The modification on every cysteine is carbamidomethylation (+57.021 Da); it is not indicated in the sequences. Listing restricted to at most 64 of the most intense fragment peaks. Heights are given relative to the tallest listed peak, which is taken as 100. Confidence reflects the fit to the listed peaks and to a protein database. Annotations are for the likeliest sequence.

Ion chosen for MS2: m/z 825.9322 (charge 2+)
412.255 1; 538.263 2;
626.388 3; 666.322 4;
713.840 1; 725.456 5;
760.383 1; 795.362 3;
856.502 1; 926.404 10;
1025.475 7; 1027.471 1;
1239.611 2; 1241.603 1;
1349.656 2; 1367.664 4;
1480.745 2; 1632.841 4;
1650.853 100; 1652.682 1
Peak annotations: b4 412.255, y4 538.263, b5 626.388, y5 666.322, b6 725.456, y12-18^2+ 760.383, y6 795.362, b7 856.502, y7 926.404, y8 1025.475, y9 1239.611, y10-18 1349.656, y10 1367.664, y11 1480.745, precursor 1650.853
Peptide: LGIQK(hib)VMEQTFDR
Conf.: 90%
Modifications: hydroxyisobutyrylation on K5
Formula: C72H119N19O23S
Mass error: +3.1 ppm

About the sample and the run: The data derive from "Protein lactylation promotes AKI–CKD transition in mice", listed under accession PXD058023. The sample was taken from Mus musculus. Sample details: material: kidney. Protein cleavage by trypsin. For these measurements the instrument was timsTOF Pro. Note that fragments of known charge are reported as if singly charged.